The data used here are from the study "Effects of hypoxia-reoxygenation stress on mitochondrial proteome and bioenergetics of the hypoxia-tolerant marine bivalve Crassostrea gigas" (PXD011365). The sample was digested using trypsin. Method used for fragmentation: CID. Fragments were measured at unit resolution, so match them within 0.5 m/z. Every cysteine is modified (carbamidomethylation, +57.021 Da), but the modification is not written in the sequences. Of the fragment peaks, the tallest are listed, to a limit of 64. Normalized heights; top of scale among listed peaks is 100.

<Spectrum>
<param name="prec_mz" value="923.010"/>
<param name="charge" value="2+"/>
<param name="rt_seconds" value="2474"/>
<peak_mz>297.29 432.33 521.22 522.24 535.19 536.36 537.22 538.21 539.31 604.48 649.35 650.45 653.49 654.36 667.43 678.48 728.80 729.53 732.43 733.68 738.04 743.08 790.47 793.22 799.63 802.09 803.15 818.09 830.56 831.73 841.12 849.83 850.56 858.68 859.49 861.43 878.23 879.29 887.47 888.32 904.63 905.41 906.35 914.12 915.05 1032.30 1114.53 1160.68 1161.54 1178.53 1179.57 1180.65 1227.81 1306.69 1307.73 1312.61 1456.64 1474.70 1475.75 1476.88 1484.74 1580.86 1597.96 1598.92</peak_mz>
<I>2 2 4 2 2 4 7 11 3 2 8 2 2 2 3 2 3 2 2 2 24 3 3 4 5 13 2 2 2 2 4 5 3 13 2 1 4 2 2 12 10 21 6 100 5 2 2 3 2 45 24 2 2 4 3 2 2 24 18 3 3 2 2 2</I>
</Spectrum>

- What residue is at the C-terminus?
  Lysine (K)

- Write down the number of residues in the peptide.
  Peptide length = 17 residues.

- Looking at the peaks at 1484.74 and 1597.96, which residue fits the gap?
  A residue mass of 113.08, that of leucine or isoleucine (L/I), matches the observed gap of 113.22.

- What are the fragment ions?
  y6 at 604.48, y7 at 732.43, y11 at 1178.53, y12 at 1306.69, y14 at 1474.70, y14 2+ at 738.04, y15 2+ at 802.09, y16 2+ at 858.68, b6 at 667.43, b12 at 1312.61, b14 at 1484.74, b15 at 1597.96, y11-H2O at 1160.68, y14-H2O 2+ at 728.80, b5-H2O at 521.22, b6-H2O at 649.35, b15-NH3 at 1580.86, prec-H2O 2+ at 914.12, y11 isotope at 1179.57, y12 isotope at 1307.73, y14 isotope at 1475.75, b15 isotope at 1598.92

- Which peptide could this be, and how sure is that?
  ELKPAKPYGEQATALTK
Match confidence: 99%
Also possible: none close

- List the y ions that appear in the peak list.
  y6, y7, y11, y12, y14, y15 and y16.

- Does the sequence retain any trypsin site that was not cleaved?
  None present.